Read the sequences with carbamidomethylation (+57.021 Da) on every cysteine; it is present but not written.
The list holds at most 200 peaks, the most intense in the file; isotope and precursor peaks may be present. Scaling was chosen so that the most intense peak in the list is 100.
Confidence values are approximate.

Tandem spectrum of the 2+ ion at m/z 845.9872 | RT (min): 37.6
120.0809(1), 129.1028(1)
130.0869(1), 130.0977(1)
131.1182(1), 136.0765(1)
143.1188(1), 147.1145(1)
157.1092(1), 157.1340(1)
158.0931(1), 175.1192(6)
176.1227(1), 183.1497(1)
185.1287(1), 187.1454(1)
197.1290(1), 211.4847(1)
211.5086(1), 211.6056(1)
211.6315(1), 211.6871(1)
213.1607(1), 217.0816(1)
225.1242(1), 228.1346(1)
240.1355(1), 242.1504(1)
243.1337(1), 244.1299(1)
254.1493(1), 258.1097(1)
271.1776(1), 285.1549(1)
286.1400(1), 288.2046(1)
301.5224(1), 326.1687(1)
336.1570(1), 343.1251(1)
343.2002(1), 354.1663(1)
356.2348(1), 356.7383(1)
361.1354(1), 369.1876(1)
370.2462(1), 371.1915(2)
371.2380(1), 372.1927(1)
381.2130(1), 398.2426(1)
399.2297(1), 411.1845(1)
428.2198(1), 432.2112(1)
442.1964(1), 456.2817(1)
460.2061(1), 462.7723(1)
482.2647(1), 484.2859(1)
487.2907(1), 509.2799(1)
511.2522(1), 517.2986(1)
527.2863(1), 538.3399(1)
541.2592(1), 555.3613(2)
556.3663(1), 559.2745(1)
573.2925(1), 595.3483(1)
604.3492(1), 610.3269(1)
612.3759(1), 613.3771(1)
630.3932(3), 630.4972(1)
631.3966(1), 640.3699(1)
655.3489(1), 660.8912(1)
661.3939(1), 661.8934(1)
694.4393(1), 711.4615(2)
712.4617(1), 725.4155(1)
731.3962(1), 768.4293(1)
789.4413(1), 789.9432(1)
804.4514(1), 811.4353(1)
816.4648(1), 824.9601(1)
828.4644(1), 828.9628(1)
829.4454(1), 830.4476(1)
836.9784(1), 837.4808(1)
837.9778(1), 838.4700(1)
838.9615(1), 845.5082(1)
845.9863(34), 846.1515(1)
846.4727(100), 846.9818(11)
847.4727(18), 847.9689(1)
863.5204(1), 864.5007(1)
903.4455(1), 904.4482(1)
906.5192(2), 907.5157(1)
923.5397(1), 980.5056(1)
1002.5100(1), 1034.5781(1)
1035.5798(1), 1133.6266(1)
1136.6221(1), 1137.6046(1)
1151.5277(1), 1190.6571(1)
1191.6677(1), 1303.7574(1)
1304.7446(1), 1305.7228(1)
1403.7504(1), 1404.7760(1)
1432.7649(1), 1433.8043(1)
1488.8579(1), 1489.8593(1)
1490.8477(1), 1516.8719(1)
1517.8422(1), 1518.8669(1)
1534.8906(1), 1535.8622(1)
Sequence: LQELGVQPDRPVAIR
Confidence in the match: confident
Mods: none
Precursor mass error: +4.3 ppm
Explained intensity: 31%
Neutral mass: 1689.960 Da
Fragment matches: y1 at 175.1192, y2 at 288.2046, y5 at 555.3613, y6 at 711.4615, y8 at 923.5397, y11 2+ at 604.3492, y12 2+ at 660.8912, y13 2+ at 725.4155, y14 2+ at 789.4413, b2 at 242.1504, b3 at 371.1915, b4 at 484.2859, b6 at 640.3699, b7 at 768.4293, b9 at 980.5056, b10 at 1136.6221, b13 at 1403.7504, b14 at 1516.8719, y1-H2O at 157.1092, y1-NH3 at 158.0931, y2-NH3 at 271.1776, y5-NH3 at 538.3399, y6-NH3 at 694.4393, y8-NH3 at 906.5192, y9-NH3 at 1034.5781, y9-H2O 2+ at 517.2986, y10-NH3 at 1133.6266, y11-NH3 at 1190.6571, y11-H2O 2+ at 595.3483, y12-NH3 at 1303.7574, y13-NH3 at 1432.7649, b2-NH3 at 225.1242, b3-NH3 at 354.1663, a3 at 343.2002, a4 at 456.2817, a6 at 612.3759, a14 at 1488.8579, precursor-H2O 2+ at 836.9784, precursor-NH3 2+ at 837.4808, precursor 2+ at 845.9863, int. AI-CO at 157.1340, int. AI at 185.1287, int. PV at 197.1290, int. VQ at 228.1346, int. EL at 243.1337, int. QE at 258.1097, int. GVQ at 285.1549, int. PDR at 369.1876, int. LGVQ at 398.2426, y1 iso1 at 176.1227, b3 iso1 at 372.1927, y5 iso1 at 556.3663, a6 iso1 at 613.3771, y12 2+ iso1 at 661.3939, y12 2+ iso2 at 661.8934, y6 iso1 at 712.4617, y14 2+ iso1 at 789.9432, precursor-NH3 2+ iso1 at 837.9778, y8-NH3 iso1 at 907.5157, y9-NH3 iso1 at 1035.5798, y11-NH3 iso1 at 1191.6677, a14 iso1 at 1489.8593

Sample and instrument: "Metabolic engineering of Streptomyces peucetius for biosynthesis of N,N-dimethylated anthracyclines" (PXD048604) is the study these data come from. The sample is from Streptomyces peucetius subsp. caesius. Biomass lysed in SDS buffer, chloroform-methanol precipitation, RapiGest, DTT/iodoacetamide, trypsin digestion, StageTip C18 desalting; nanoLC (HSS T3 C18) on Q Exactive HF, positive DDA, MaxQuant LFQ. Protein cleavage by trypsin. Setup: Q Exactive HF, HCD.